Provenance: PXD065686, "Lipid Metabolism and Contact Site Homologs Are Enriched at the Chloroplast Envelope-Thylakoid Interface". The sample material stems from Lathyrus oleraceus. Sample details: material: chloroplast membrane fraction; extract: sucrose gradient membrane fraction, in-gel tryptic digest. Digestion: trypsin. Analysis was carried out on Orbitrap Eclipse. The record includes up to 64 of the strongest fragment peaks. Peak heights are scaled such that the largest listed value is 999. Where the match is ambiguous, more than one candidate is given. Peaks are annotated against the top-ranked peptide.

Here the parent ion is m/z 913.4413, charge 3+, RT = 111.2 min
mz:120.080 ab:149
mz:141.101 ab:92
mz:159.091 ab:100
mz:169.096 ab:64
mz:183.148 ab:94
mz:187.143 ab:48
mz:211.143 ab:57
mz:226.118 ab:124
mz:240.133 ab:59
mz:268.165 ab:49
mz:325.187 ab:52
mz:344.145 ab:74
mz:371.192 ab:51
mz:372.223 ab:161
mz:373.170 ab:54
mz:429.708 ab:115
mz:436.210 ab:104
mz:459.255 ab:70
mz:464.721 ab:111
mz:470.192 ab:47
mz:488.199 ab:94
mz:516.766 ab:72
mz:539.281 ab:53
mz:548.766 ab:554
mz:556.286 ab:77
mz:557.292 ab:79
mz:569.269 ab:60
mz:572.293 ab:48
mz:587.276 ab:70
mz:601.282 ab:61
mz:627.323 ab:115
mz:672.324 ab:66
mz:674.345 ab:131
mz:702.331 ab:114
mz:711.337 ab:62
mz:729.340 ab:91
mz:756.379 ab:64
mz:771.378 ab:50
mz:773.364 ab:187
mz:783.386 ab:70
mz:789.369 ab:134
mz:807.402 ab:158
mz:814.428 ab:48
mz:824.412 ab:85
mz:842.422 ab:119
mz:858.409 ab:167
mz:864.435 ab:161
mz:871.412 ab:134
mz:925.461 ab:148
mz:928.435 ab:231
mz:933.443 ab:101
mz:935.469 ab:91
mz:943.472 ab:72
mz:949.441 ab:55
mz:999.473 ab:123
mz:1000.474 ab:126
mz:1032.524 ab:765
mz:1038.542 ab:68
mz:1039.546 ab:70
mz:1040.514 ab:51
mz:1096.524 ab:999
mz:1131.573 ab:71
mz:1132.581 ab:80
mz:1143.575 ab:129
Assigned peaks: y4 (556.29) | y5 (627.32) | y7 (871.41) | y7 2+ (436.21) | y8 (928.44) | y8 2+ (464.72) | y9 (999.47) | y10 (1096.52) | y10 2+ (548.77) | b4 (371.19) | b6 (557.29) | b7 (672.32) | b8 (729.34) | b9 (842.42) | b10 (943.47) | y8-CH4SO (864.44) | y9-CH4SO (935.47) | y10-CH4SO (1032.52) | y10-CH4SO 2+ (516.77) | b6-H2O (539.28) | b9-H2O (824.41) | b10-H2O (925.46) | b11-H2O (1038.54) | a9 (814.43) | int PA-CO (141.10) | int PA (169.10) | int PAG (226.12) | int VPA (268.17) | int VPAG (325.19) | int LDD (344.15) | int GSLD (373.17) | immonium F (120.08) | y9 isotope (1000.47) | b11-H2O isotope (1039.55)
Leading candidate: AALDSVDGITIGSLDDVPAGPM[Oxidation]ASFFR [fairly high, 90%]
Modifications: oxidation on M22 | Molecular formula: C120H188N30O41S | Monoisotopic mass: 2737.3269 Da | Explained intensity: 66% | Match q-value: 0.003 | Observed mass: 2737.302 Da | Residues the ladder does not order: A1-D4, S5-V6, I11-V17, P21-M22, S24-R27